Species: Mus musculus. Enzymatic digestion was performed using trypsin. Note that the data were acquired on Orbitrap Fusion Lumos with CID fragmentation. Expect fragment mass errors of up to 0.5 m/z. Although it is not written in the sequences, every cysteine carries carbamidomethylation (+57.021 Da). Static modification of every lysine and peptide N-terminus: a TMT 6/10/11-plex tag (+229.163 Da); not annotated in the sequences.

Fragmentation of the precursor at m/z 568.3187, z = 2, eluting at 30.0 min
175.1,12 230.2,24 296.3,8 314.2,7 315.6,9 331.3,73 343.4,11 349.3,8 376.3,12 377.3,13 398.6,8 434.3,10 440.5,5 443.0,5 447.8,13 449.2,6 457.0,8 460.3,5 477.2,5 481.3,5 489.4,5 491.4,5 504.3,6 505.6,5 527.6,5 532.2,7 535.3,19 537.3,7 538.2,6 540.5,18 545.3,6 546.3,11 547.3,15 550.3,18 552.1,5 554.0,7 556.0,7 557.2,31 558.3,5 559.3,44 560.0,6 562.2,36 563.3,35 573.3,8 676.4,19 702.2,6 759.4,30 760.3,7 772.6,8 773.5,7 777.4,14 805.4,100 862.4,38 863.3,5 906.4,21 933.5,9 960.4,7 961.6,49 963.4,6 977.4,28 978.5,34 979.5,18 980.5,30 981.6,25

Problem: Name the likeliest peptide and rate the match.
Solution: FGELEGVR
Probability correct: 0.99

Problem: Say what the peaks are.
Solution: 175.1 -> y1; 314.2 -> y3-NH3; 331.3 -> y3; 349.3 -> a1; 377.3 -> b1; 434.3 -> b2; 460.3 -> y4; 535.3 -> a3; 545.3 -> b3-H2O; 546.3 -> b3-NH3; 559.3 -> prec-H2O²⁺; 573.3 -> y5; 676.4 -> b4; 759.4 -> y7; 760.3 -> y7 M+1; 805.4 -> b5; 862.4 -> b6; 863.3 -> b6 M+1; 961.6 -> b7